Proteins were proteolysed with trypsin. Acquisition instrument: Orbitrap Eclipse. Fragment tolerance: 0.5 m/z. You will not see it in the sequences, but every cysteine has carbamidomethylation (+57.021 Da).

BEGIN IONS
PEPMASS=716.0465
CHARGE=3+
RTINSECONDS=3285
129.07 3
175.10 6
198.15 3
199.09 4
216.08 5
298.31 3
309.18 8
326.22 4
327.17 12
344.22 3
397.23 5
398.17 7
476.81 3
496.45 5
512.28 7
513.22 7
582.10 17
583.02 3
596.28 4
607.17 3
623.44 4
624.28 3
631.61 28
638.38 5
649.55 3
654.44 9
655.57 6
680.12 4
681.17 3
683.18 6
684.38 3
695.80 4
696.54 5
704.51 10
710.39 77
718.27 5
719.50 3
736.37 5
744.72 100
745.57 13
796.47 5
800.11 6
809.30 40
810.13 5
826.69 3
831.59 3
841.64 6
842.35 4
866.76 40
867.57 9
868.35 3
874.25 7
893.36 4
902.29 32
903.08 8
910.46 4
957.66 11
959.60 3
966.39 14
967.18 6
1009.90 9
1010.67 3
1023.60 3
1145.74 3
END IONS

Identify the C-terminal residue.
R = arginine.

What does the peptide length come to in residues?
It has 19 residues.

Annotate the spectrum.
175.10 [y1 +R] | 582.10 [y10(2+)] | 631.61 [y11(2+) +V] | 744.72 [y13(2+) +PE] | 809.30 [y14(2+) +E] | 866.76 [y15(2+) +D] | 902.29 [y16(2+) +A] | 1009.90 [y18(2+) +SQ] | 216.08 [b2 +QS] | 344.22 [b3 +Q] | 654.44 [b12(2+)] | 198.15 [b2-H2O] | 199.09 [b2-NH3] | 326.22 [b3-H2O] | 327.17 [b3-NH3] | 397.23 [b4-H2O] | 398.17 [b4-NH3] | 512.28 [b5-H2O] | 513.22 [b5-NH3] | 966.39 [y17(2+) or b9-H2O] | 710.39 [prec-H2O(3+)]

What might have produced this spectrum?
QSQADEPEVPLLRPSQPVR
Probability correct: 99%

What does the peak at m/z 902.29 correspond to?
m/z 902.29: y16(2+), the last 16 residues (ADEPEVPLLRPSQPVR), charge 2+.

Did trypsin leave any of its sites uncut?
No missed cleavages.

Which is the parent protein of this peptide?
Uncharacterized protein (TGME49_293540, A0A125YQW3), residues 582 to 600.